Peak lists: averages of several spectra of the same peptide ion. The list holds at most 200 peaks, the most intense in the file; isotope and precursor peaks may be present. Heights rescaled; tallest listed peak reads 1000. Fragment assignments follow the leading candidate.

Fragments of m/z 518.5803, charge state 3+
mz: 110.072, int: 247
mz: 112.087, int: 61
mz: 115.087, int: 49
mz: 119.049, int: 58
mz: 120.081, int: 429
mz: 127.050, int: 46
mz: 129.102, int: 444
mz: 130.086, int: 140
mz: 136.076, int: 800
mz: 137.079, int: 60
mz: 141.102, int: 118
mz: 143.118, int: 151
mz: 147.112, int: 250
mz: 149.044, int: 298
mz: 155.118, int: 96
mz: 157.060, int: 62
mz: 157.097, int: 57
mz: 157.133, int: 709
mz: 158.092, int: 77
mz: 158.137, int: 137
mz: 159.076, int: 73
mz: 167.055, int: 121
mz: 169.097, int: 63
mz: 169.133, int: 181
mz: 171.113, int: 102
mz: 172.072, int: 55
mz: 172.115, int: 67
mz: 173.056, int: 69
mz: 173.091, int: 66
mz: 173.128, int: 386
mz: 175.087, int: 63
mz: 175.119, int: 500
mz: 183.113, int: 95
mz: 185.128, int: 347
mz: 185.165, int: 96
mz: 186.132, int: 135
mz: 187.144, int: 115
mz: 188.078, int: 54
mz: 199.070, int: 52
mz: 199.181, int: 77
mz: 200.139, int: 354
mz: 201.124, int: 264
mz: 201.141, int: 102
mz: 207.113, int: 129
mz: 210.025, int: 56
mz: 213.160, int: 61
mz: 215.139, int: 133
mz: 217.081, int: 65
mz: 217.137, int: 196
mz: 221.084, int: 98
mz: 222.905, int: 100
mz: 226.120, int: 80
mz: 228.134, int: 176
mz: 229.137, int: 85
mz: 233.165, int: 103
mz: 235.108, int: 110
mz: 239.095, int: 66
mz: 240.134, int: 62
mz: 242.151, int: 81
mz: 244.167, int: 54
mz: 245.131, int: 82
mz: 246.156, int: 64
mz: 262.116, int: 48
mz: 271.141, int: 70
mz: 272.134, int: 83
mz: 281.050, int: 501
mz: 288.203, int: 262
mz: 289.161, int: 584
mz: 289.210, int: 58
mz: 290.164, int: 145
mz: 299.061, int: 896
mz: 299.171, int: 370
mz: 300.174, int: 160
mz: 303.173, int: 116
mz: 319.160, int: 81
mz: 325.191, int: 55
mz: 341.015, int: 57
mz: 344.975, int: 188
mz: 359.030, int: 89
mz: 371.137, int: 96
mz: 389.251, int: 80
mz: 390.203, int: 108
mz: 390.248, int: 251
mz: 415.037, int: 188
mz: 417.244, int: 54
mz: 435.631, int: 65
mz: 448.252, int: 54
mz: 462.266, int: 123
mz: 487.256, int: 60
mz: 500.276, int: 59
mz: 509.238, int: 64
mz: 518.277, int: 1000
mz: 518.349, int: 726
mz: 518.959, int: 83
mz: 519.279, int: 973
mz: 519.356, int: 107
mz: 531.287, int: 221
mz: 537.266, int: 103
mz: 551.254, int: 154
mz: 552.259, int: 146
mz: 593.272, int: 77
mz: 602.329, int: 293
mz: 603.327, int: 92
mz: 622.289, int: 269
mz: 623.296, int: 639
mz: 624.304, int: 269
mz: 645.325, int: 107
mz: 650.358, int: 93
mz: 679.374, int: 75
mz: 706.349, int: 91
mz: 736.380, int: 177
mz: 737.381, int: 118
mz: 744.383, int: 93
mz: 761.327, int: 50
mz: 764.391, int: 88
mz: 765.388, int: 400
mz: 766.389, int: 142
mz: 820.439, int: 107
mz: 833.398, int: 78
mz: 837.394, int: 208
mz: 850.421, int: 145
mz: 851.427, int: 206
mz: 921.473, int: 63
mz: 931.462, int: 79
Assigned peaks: {"175.119": "y1 +R", "288.203": "y2 +L", "417.244": "y3 +E", "531.287": "y4 +N", "602.329": "y5 +A", "765.388": "y6 +Y", "921.473": "y8 +GV", "245.131": "b2 +IM", "158.092": "y1-NH3", "217.137": "a2", "112.087": "immonium R-NH3", "136.076": "immonium Y", "137.079": "immonium Y 13C", "289.210": "y2 13C", "603.327": "y5 13C", "766.389": "y6 13C"}
Putative IDs:
1. IMGDSEGVYANELR	99%
Modifications: none
Bond coverage: 8 of 13
Protein match: Bifunctional glutamine synthetase adenylyltransferase/adenylyl-removing enzyme (glnE, P30870)
Residues: 263-276
Protein's organism: Escherichia coli
Residues the ladder does not order: I1-M2, G3-E6, G7-V8

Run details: Source species: Escherichia coli. Fragmentation mode: HCD.